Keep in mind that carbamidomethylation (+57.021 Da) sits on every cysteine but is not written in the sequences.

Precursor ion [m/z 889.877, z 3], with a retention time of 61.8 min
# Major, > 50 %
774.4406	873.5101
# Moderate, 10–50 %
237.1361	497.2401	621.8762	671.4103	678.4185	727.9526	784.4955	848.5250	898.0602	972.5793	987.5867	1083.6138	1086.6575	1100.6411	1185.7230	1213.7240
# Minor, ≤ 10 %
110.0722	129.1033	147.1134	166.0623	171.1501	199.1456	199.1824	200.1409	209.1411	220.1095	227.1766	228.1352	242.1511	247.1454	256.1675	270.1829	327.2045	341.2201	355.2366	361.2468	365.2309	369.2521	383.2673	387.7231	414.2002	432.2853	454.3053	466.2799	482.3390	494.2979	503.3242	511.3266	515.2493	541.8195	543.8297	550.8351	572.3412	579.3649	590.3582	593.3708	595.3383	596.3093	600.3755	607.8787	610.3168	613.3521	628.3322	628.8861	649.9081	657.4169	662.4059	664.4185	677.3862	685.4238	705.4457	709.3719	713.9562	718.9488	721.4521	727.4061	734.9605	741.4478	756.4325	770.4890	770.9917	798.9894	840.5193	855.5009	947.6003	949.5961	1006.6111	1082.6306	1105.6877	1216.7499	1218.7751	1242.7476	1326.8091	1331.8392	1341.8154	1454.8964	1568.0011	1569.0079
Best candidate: VHKTFKFVVVGVLLQVVPSSAATIK
Reliability: secure
Mods: none
Formula: C127H211N31O31
Bond coverage: 21 of 24
Protein match: Tumor necrosis factor receptor superfamily member 10A (TNFRSF10A, O00220)
Taxon: Homo sapiens
Neutral mass: 2666.609 Da
Stretches of unproven order: V1-H2, F7-V8, T23-I24
Peak assignments:
110.0722,immonium H
129.1033,y1-H2O
147.1134,y1
171.1501,internal VV-CO
199.1456,internal VV
199.1824,internal LL-CO
200.1409,internal QV-CO
209.1411,a2
227.1766,internal LL
228.1352,internal QV
237.1361,b2
242.1511,internal LQ
247.1454,internal FV
256.1675,internal VVG
270.1829,internal GVL
327.2045,internal QVV
341.2201,internal LQV
355.2366,internal LLQ
361.2468,y3
365.2309,b3
369.2521,internal VGVL
383.2673,internal GVLL
387.7231,y8(2+)
414.2002,internal PSSAA
432.2853,y4
454.3053,internal VLLQ
466.2799,b4
494.2979,b8(2+)
503.3242,y5
515.2493,internal PSSAAT
541.8195,y11-H2O(2+)
543.8297,b9(2+)
572.3412,y6-H2O
590.3582,y6
593.3708,b10(2+)
595.3383,b5-H2O
613.3521,b5
621.8762,b11(2+)
662.4059,b12-H2O(2+)
671.4103,b12(2+)
677.3862,y7
718.9488,b13-H2O(2+)
727.9526,b13(2+)
741.4478,b6
756.4325,y8-H2O
774.4406,y8
784.4955,b14(2+)
848.5250,b15(2+)
855.5009,y9-H2O
873.5101,y9
898.0602,b16(2+)
947.6003,b17(2+)
972.5793,y10
987.5867,b8
1082.6306,y11-H2O
1083.6138,y11-NH3
1086.6575,b9
1100.6411,y11
1185.7230,b10
1213.7240,y12
1242.7476,b11
1326.8091,y13
1341.8154,b12
1454.8964,b13

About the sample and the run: Taxon: Homo sapiens. Proteins were digested with trypsin. Fragmentation was carried out by HCD.